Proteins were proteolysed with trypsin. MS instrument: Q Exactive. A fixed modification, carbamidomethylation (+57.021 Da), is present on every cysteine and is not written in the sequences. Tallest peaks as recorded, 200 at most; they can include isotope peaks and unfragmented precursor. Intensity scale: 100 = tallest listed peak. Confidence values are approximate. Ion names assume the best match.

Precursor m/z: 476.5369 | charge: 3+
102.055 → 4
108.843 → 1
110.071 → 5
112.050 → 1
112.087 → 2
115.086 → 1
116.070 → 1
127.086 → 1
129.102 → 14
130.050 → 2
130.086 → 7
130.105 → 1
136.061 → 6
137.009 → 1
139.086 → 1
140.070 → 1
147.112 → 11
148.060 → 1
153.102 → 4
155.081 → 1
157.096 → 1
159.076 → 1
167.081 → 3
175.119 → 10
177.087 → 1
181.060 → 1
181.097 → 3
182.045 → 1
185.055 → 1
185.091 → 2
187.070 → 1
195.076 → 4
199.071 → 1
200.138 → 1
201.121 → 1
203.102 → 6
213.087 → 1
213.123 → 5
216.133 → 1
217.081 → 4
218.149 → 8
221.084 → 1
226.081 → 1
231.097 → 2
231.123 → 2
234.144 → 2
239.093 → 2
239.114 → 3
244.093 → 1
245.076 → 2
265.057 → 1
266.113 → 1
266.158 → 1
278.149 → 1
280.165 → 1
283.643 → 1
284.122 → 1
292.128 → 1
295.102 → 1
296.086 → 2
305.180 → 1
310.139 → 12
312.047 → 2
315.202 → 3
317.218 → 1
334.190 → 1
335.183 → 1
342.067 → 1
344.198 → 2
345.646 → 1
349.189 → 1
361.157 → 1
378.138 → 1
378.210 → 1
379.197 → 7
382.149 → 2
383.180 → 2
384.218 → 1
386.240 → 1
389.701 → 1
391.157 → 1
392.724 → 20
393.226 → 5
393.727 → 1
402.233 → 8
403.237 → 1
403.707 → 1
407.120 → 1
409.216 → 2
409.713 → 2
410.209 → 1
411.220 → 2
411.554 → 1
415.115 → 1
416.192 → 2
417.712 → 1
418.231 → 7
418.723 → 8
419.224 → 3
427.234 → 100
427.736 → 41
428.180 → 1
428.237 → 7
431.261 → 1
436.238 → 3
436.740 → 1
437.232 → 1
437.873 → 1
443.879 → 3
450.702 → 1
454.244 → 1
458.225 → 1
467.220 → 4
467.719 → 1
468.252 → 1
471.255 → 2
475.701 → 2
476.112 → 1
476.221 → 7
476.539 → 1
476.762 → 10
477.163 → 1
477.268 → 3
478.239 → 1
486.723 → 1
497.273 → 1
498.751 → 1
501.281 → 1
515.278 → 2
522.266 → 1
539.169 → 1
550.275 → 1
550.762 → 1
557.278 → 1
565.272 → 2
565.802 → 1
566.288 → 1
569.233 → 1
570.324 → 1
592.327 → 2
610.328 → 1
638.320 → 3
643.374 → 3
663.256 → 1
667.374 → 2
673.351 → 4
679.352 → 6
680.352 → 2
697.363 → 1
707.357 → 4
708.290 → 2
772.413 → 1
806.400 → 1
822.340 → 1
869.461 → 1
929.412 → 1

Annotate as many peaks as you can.
y1 +K 147.112 | y2 +A 218.149 | y3 +S 305.180 | y4 +P 402.233 | y5 +S[Phospho] 569.233 | y7++ +PV 383.180 | b2 +TE 231.097 | y1-H2O 129.102 | y1-NH3 130.086 | y2-H2O 200.138 | y2-NH3 201.121 | y5-H3PO4 471.255 | y6-H3PO4 570.324 | y7-H3PO4 667.374 | y7-H3PO4++ 334.190 | b2-H2O 213.087 | b4-H2O 478.239 | b5-H3PO4 565.272 | a2 203.102 | precursor-H3PO4+++ 443.879 | precursor+++ 476.539 | imm E 102.055 | imm H 110.071 | y1-H2O isotope 130.105 | y4 isotope 403.237

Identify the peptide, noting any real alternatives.
TEKHS[Phospho]PVS[Phospho]PSAK
Match confidence: 0.98

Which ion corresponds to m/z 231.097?
m/z 231.097 is identified as b2, representing the first 2 residues (TE), charge 1+.

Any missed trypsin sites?
1 missed, following K3.

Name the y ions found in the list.
y1, y2, y3, y4, y5 and y7.

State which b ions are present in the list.
b2.